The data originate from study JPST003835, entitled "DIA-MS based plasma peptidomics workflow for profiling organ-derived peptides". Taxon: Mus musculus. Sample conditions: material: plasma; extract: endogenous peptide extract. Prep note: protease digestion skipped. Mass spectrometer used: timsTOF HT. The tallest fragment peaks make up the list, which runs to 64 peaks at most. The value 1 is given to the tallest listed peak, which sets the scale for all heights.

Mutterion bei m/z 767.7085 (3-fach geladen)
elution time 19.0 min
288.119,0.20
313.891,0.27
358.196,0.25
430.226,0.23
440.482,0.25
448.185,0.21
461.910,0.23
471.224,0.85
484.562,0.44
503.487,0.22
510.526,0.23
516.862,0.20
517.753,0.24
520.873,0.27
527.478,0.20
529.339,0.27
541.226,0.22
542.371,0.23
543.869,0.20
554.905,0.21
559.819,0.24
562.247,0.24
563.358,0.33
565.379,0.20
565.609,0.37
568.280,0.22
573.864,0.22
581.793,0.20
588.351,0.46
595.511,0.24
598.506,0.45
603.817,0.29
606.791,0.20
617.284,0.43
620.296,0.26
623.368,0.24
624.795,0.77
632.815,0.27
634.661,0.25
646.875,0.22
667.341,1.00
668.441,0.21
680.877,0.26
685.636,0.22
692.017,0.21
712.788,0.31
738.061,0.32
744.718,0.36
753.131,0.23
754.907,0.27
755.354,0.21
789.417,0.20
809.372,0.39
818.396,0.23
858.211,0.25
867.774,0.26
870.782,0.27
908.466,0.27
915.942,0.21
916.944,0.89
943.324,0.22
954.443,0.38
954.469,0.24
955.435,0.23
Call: INDQPVTEGVSEQDGGSTLQRA
Assignment confidence: high
PTMs: none
Chemical formula: C93H153N29O39
Backbone bonds with an ion: 7 of 21
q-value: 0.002
Observed mass: 2300.104 Da
Interpreted peaks: 588.351 y5+, 789.417 y8+, 624.795 y12++, 915.942 y18++, 471.224 b4+, 568.280 b5+, 667.341 b6+, 954.443 b9+, 358.196 y7-NH3++, 809.372 y16-NH3++, 288.119 TEG internal